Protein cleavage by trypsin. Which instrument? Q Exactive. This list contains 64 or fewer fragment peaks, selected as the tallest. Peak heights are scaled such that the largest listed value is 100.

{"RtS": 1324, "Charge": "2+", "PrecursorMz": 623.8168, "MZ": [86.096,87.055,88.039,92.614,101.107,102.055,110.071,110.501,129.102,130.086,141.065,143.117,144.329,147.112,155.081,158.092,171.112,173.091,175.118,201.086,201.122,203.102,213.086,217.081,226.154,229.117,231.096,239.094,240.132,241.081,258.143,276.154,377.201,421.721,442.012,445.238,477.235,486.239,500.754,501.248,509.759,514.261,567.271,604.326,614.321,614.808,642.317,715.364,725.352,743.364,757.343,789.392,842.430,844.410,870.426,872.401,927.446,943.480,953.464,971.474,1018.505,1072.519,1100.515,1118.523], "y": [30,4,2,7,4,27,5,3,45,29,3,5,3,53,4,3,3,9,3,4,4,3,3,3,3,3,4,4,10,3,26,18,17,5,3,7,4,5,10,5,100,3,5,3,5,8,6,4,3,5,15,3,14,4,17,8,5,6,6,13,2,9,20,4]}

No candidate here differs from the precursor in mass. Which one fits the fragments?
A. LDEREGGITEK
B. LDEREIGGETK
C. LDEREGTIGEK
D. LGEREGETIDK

A - LDEREGGITEK. Count of matched b and y ions: 15 for A, 11 for B, 12 for C and 6 for D.

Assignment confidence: 99%
Fragment matches:
* 509.759 = y9++
* 147.112 = y1
* 129.102 = y1-H2O
* 86.096 = Imm-L/I
* 130.086 = y1-NH3
* 102.055 = Imm-E
* 258.143 = y2-H2O
* 1100.515 = b10
* 276.154 = y2
* 377.201 = y3
* 870.426 = b8
* 757.343 = b7
* 842.430 = a8
* 971.474 = b9
* 500.754 = y9-H2O++
* 1072.519 = a10
* 614.808 = parent-H2O++
* 445.238 = y8++
* 943.480 = a9
* 953.464 = b9-H2O
* 567.271 = y10++
* 143.117 = internal GI-CO
* 486.239 = b9++
* 501.248 = y9-NH3++
* 477.235 = b9-H2O++
* 231.096 = internal TE
* 101.107 = Imm-K
* 201.122 = a2
* 715.364 = y7-H2O
* 203.102 = internal TE-CO
* 171.112 = internal GI
* 514.261 = b4
* 604.326 = y6
* 229.117 = b2
* 213.086 = internal TE-H2O
* 88.039 = Imm-D
* 1018.505 = y9